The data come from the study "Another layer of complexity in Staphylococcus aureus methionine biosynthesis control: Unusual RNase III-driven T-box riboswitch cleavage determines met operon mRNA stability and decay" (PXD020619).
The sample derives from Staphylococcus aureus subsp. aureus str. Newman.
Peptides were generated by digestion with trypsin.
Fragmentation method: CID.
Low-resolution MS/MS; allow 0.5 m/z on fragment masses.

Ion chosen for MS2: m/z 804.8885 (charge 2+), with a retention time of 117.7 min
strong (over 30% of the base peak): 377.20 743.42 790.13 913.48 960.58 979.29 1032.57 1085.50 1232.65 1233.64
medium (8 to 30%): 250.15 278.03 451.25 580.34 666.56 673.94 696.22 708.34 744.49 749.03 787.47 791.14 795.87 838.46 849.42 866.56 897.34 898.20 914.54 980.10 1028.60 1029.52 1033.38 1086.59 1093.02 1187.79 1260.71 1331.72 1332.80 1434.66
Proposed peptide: (+57.02)-GYVFGDGIYEYIR (moderate)
Neutral mass: 1607.762 Da
Peak labels:
451.25 y3
580.34 y4
743.42 y5
913.48 y7
1028.60 y8
1085.50 y9
1232.65 y10
1331.72 y11
666.56 y11++
278.03 b2
377.20 b3
696.22 b6
866.56 b8
1029.52 b9
1434.66 b12
250.15 a2
838.46 y6-H2O or a8
795.87 precursor-H2O++
744.49 y5 isotope
914.54 y7 isotope
1086.59 y9 isotope
1233.64 y10 isotope
1332.80 y11 isotope